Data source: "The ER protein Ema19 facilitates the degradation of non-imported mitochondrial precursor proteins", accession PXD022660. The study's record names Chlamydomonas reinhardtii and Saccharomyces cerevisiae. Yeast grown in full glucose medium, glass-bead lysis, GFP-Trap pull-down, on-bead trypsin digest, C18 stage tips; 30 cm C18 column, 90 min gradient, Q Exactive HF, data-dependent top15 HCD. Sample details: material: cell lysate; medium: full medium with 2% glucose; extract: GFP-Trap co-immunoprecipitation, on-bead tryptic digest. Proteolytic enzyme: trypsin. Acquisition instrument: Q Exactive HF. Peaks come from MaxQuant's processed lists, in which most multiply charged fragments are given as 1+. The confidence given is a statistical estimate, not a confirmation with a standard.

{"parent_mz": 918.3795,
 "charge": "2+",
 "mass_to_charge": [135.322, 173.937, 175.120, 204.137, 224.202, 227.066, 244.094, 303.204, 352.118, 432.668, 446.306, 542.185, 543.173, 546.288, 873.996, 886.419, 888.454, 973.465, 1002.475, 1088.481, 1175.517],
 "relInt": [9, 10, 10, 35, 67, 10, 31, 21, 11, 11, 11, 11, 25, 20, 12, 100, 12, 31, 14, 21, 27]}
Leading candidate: QDSNDTSDSPQDDQVGK (very high, 99%)
Modifications: none | Elemental formula: C70H110N22O36 | Calculated mass: 1834.7453 Da | Precursor mass error: -0.5 ppm | Bond coverage: 8 of 16 | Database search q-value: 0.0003 | Species: Saccharomyces cerevisiae | Order taken from the database: Q1-D2, S3-T6, P10-D12, D13-Q14, G16-K17
Annotation:
mz,ion
204.14,y2
227.07,b2-NH3
244.09,b2
303.20,y3
542.19,b5-H2O
543.17,b5-NH3
546.29,y5
886.42,y8
973.47,y9
1088.48,y10
1175.52,y11